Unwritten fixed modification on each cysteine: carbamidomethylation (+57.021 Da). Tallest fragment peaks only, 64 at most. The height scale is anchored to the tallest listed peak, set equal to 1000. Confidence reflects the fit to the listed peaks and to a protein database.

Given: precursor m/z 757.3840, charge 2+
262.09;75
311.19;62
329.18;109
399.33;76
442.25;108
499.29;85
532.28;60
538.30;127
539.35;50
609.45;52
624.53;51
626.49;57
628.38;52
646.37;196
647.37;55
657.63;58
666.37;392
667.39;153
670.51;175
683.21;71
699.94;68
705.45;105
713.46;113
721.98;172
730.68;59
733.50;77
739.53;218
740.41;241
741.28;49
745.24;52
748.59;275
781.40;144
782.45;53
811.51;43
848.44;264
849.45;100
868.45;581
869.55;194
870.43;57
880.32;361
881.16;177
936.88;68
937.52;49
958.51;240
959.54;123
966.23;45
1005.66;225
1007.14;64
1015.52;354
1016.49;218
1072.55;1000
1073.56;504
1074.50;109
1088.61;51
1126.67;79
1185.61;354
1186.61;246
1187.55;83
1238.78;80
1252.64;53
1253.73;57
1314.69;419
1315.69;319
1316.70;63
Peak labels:
262.09 → y2
311.19 → b3-H2O
329.18 → b3
442.25 → b4
499.29 → b5
538.30 → y4
539.35 → y4 M+1
628.38 → b6-H2O
646.37 → b6
647.37 → b6 M+1
666.37 → y5
667.39 → y5 M+1
670.51 → b12(2+)
705.45 → a7
721.98 → y12(2+)
733.50 → b7
748.59 → precursor-H2O(2+)
781.40 → y6
782.45 → y6 M+1
848.44 → b8
849.45 → b8 M+1
868.45 → y7
869.55 → y7 M+1
958.51 → b9-H2O
959.54 → b9-H2O M+1
1015.52 → y8
1016.49 → y8 M+1
1072.55 → y9
1073.56 → y9 M+1
1185.61 → y10
1186.61 → y10 M+1
1252.64 → b11
1314.69 → y11
1315.69 → y11 M+1
Top candidate: AKELGFSDQYISR - confident
Precursor mass error: -2.5 ppm
Matched intensity: 72%
Backbone bonds with an ion: 11 of 12
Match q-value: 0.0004
Observed mass: 1512.753 Da

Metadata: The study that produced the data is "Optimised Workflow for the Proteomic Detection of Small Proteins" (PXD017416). This one is from Bacillus subtilis subsp. subtilis str. 168. Recorded for this sample: strain: 168 trp+; material: cells (intracellular proteins); extract: Arg-C digest; method: LTQ Orbitrap Elite, CID. The fragments were produced by CID. Fragments were measured at unit resolution, so match them within 0.5 m/z.